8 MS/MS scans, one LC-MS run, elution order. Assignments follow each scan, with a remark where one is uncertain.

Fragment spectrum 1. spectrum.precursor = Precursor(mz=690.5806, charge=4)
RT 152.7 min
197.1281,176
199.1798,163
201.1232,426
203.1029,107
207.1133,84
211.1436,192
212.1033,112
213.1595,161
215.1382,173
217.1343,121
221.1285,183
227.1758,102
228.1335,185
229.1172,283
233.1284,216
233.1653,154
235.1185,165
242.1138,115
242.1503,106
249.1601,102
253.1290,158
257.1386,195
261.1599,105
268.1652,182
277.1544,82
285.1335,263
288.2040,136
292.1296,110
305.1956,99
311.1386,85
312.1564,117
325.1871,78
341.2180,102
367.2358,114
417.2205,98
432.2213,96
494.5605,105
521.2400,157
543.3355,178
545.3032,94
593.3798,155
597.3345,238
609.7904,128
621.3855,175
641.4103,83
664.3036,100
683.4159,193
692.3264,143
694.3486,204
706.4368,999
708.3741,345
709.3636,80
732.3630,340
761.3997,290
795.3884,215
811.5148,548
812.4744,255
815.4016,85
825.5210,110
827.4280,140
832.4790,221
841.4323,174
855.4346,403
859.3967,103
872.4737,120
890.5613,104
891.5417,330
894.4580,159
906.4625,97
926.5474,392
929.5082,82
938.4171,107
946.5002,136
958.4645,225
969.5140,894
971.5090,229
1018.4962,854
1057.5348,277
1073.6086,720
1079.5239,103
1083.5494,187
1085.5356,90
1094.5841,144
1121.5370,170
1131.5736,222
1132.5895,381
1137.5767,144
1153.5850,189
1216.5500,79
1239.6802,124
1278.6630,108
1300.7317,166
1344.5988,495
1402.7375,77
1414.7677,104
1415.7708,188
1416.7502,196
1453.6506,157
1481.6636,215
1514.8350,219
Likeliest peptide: HFGSYVTH[Carbamidomethyl]ETQHFIYFYLQER [15%]; else [Carbamidomethyl]-HFGSYVTHETQHFIYFYLQER [10%]
Peaks accounted for (first sequence):
257.1386	a2+
285.1335	b2+
432.2213	y3+
494.5605	b12+++
545.3032	y4+
708.3741	y5+
855.4346	y6+
1018.4962	y7+
1131.5736	y8+
1216.5500	b10+
1278.6630	y9+
1344.5988	b11+
1481.6636	b12+

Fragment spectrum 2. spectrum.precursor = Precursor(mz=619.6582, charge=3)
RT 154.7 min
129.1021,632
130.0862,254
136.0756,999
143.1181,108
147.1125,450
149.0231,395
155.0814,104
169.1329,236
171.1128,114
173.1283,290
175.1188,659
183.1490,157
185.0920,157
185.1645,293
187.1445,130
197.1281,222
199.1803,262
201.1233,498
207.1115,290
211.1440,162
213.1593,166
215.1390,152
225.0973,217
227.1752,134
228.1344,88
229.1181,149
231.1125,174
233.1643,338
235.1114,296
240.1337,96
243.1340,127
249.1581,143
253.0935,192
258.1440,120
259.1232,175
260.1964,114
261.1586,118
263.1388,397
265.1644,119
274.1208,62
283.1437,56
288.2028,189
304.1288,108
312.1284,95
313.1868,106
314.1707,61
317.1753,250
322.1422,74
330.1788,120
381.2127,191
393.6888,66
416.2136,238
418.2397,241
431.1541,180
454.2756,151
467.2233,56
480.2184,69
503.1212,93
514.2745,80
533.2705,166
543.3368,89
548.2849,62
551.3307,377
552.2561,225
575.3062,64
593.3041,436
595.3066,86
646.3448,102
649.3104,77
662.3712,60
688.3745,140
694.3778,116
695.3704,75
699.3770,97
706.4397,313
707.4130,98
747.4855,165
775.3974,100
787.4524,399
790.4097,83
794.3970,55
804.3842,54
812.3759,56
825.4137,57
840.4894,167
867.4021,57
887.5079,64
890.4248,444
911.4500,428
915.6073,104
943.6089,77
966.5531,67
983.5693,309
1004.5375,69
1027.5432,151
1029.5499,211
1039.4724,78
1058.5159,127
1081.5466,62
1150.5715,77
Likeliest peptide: SHSPAIIFIDELDSVGR isolated at M+1 [99%]
Peaks accounted for:
175.1188	y1+
225.0973	b2+
312.1284	b3+
418.2397	y4+
480.2184	b5+
533.2705	y5+
593.3041	b6+
646.3448	y6+
688.3745	b7-H2O+
775.3974	y7+
890.4248	y8+
966.5531	b9+
1081.5466	b10+
1150.5715	y10+

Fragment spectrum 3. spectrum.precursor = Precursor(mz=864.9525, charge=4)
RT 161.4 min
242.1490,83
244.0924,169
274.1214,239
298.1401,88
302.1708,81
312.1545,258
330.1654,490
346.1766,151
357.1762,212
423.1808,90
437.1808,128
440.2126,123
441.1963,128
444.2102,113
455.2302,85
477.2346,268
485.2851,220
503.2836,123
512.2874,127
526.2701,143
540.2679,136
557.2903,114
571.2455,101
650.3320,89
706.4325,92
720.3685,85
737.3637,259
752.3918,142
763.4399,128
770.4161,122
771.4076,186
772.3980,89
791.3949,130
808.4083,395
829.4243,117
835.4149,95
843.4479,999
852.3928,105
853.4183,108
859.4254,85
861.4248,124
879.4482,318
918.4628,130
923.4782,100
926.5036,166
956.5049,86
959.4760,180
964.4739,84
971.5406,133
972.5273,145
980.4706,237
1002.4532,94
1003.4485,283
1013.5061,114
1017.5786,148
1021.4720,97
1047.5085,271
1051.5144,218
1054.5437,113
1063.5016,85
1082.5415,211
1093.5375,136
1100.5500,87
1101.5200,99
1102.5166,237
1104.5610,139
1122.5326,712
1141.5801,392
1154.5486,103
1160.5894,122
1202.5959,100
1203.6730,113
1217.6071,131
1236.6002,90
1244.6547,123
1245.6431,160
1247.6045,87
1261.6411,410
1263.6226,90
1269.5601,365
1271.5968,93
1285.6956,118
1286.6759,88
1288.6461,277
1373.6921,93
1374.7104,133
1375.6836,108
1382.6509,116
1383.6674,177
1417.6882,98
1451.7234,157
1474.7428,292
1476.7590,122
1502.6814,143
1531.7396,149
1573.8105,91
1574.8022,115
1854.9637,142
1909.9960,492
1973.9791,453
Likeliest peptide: QITDVVNIGIGGSDLGPVM[Oxidation]VTEC[Carbamidomethyl]LKPYASHIR isolated at M+1 [75%]; else QITDVVNIGIGGSDLGP[Oxidation]VMVTEC[Carbamidomethyl]LKPYASHIR isolated at M+1 [10%]
Peaks accounted for (first sequence):
242.1490	b2+
440.2126	b4-H2O+
441.1963	b4-NH3+
512.2874	y4+
540.2679	b5-NH3+
557.2903	b5+
752.3918	b7-H2O+
843.4479	y7+
923.4782	b9-NH3+
971.5406	y8+
1244.6547	y10+
1373.6921	y11+
1474.7428	y12+
1573.8105	y13+
1574.8022	y13+ iso1
1909.9960	y17-CH4SO+
1973.9791	y17+

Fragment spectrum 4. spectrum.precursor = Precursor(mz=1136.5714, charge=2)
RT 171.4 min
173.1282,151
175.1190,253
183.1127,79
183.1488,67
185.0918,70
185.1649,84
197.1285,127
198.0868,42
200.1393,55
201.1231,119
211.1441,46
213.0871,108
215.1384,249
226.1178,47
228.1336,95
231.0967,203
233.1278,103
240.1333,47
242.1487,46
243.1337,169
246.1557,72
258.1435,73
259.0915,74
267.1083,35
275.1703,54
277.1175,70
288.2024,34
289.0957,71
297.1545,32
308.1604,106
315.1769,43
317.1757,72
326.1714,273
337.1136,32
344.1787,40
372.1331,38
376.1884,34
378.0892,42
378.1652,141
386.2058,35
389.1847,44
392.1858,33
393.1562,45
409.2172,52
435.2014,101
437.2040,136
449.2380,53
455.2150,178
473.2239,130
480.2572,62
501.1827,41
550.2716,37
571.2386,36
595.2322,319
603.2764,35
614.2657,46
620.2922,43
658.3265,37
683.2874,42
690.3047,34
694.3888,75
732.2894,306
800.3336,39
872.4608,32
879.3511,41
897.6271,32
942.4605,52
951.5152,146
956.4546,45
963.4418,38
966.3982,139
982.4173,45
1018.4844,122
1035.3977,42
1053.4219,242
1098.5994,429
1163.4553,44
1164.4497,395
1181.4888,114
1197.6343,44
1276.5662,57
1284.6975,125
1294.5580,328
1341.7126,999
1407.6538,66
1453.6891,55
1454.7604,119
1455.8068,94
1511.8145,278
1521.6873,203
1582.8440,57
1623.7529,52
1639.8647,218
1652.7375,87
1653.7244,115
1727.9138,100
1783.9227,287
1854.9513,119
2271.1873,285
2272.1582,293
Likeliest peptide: TVGC[Carbamidomethyl]AGSGAGIGSVFGSLTLAYAR [99%]
Peaks accounted for:
173.1282	a2+
175.1190	y1+
183.1127	b2-H2O+
201.1231	b2+
228.1336	internal GIG
240.1333	b3-H2O+
242.1487	internal AGI
246.1557	y2+
258.1435	b3+
289.0957	internal GC[Carbamidomethyl]A
392.1858	y3-NH3+
409.2172	y3+
449.2380	internal TLAY
480.2572	y4+
694.3888	y6+
800.3336	b10-H2O+
951.5152	y9+
1098.5994	y10+
1284.6975	y12+
1341.7126	y13+
1511.8145	y15+
1582.8440	y16+
1639.8647	y17+
1783.9227	y19+
1854.9513	y20+

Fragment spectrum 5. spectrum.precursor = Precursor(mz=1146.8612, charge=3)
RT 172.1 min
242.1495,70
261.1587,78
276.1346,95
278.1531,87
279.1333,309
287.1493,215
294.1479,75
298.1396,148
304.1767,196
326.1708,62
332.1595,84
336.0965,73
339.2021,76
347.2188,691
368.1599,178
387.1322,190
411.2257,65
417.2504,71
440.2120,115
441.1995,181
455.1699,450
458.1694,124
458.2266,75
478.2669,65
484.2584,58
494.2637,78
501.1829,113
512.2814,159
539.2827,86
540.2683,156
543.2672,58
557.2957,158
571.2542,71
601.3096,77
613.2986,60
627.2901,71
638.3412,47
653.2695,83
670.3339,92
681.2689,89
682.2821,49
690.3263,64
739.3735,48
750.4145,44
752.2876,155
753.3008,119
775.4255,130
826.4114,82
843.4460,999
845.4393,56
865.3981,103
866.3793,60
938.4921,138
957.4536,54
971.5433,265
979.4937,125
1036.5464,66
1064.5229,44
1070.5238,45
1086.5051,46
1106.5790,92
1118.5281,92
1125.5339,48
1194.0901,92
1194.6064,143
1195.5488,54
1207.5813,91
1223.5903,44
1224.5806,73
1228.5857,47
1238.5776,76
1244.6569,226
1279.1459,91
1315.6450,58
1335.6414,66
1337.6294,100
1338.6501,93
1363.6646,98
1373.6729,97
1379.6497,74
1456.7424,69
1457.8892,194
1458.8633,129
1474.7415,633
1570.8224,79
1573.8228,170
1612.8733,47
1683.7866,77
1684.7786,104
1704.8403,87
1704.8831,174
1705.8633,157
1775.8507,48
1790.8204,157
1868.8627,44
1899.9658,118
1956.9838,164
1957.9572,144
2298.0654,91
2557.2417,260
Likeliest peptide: FRC[Trioxidation]PEALFQPSFLGM[Oxidation]ESAGVHETTFNSIMK [20%]; else FRC[Trioxidation]PEALFQP[Oxidation]SFLGMESAGVHETTFNSIMK [15%]
Peaks accounted for (first sequence):
278.1531	y2+
287.1493	b2-NH3+
304.1767	b2+
455.1699	b3+
478.2669	y4+
653.2695	a5+
681.2689	b5+
739.3735	y6+
865.3981	b7+
1070.5238	y9+
1125.5339	p-CH4SO+++
1207.5813	y10+
1335.6414	y24-NH3++
1363.6646	y12+
1379.6497	y25++

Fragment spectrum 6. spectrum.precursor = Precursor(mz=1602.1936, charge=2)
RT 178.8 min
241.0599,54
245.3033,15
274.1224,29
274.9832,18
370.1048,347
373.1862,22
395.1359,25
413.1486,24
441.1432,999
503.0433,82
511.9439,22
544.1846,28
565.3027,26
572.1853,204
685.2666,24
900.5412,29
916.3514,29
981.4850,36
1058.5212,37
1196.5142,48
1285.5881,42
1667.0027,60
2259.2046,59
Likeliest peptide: C[Pyro-carbamidomethyl]PEAMLQPSFLGM[Oxidation]EC[Carbamidomethyl]SGIHETTYSSIMK [30%]; else C[Pyro-carbamidomethyl]PEAMLQP[Oxidation]SFLGMEC[Carbamidomethyl]SGIHETTYSSIMK [10%]
Peaks accounted for (first sequence):
241.0599	b2+
370.1048	b3+
413.1486	a4+
441.1432	b4+
544.1846	a5+
565.3027	y5+
572.1853	b5+
685.2666	b6+

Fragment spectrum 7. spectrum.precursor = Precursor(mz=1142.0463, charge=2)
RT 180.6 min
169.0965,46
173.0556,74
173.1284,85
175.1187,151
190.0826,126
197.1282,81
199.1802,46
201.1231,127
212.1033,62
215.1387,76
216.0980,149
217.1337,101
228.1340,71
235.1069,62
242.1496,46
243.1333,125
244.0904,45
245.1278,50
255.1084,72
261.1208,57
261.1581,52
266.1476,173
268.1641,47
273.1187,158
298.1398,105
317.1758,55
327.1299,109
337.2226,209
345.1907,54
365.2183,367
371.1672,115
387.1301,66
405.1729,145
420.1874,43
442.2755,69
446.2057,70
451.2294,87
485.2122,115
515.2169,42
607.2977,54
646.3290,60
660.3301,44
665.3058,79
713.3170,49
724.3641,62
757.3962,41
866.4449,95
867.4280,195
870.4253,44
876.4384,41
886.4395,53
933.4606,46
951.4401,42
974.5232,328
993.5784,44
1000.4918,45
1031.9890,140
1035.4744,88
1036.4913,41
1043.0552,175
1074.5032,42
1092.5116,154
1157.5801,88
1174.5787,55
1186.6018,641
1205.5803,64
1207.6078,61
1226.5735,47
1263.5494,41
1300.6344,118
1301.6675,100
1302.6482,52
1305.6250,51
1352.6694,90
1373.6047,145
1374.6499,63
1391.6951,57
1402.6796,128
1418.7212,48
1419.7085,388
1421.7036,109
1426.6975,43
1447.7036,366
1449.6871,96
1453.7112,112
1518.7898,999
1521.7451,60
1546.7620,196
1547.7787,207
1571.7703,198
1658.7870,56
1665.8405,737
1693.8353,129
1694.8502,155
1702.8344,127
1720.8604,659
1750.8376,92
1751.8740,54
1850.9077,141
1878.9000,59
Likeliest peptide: AGPFGQLFRPDNFVFGQSGAGN [90%]
Peaks accounted for:
173.0556	y2-NH3+
190.0826	y2+
216.0980	internal SGA
244.0904	y3-NH3+
255.1084	internal GQS-H2O
261.1208	y3+
273.1187	internal GQS
327.1299	internal PDN
405.1729	y5+
420.1874	internal FGQS
451.2294	internal FVFG
515.2169	y6-H2O+
724.3641	b13++
867.4280	b16-NH3++
974.5232	b9+
1186.6018	b11+
1300.6344	b12+
1419.7085	a13+
1447.7036	b13+
1518.7898	a14+
1546.7620	b14+
1547.7787	b14+ iso1
1665.8405	a15+
1693.8353	b15+
1694.8502	b15+ iso1
1750.8376	b16+
1878.9000	b17+

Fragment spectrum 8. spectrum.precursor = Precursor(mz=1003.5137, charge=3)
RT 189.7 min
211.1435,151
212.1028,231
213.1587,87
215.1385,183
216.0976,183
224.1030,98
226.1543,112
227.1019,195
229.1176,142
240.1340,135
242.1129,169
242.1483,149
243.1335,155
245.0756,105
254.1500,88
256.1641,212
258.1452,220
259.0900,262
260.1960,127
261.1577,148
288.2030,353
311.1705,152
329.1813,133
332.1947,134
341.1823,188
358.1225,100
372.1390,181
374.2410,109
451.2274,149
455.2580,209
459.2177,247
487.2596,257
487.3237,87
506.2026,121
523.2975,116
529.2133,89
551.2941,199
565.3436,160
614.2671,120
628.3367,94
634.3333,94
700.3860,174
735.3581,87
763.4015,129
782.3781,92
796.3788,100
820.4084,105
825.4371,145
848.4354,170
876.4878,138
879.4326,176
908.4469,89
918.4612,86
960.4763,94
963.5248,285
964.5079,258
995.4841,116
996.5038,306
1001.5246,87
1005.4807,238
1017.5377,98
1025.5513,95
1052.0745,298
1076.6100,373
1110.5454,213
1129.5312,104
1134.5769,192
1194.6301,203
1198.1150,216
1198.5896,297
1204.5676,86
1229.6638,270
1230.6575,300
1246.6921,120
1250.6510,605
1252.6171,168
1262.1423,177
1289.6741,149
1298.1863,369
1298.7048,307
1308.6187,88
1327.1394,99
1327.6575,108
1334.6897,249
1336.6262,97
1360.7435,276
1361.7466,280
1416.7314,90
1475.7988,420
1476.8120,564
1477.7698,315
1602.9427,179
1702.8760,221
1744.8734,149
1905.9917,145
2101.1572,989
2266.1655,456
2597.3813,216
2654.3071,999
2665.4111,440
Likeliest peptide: IAAVMQEYTQSGGVRPFGVSLLVAGWDR[Deamidated] [40%]
Peaks accounted for:
256.1641	b3+
918.4612	b17++
996.5038	b19++
1001.5246	y19++
1017.5377	y9+
1198.1150	y22++
1204.5676	b11-H2O+
1262.1423	y23++
1308.6187	a13+
1327.6575	y24++
1336.6262	b13+
2266.1655	y21+
2654.3071	y24+

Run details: Sampled organism(s): Schistosoma mansoni. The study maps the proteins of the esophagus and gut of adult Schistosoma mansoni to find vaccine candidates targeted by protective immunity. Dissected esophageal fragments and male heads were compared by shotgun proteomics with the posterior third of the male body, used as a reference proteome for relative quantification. Adult worms perfused from mice at 45 days, fixed in RNAlater, microdissected; sonicated, RapiGest denaturation, reduction/alkylation, trypsin digestion; nano-LC-MS/MS DDA on Q Exactive HF, Orbitrap Fusion (CID/HCD) or Q Exactive (geLC). Proteins were digested with trypsin.